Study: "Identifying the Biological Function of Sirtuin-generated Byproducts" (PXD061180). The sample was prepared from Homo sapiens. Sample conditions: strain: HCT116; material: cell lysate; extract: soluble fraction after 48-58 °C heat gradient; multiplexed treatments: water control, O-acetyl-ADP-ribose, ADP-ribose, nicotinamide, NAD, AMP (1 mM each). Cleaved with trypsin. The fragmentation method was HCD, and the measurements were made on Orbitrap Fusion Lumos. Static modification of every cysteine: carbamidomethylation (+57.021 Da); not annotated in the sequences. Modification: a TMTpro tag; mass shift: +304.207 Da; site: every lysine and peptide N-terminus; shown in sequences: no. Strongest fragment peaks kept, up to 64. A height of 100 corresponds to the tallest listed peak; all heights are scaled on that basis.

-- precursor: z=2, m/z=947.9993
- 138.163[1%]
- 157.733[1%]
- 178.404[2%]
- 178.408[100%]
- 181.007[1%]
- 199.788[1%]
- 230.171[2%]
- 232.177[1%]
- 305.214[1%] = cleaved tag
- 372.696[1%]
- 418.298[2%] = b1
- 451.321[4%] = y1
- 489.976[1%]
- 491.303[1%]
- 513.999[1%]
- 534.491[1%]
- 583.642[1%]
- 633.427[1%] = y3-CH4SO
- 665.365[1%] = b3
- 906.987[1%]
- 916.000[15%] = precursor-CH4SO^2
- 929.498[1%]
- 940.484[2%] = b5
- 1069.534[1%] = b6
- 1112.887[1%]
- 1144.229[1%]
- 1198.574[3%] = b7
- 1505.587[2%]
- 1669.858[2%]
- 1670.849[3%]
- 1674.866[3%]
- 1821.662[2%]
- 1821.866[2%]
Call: LCSFQEEM(+15.99)VK
P(correct): 90%
Error: +0.8 ppm
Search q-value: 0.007
From protein: Hyaluronan mediated motility receptor (HMMR, O75330)
Position in protein: 360-369
Taxon: Homo sapiens
Stretches of unproven order: C2-S3, F4-Q5, M8-V9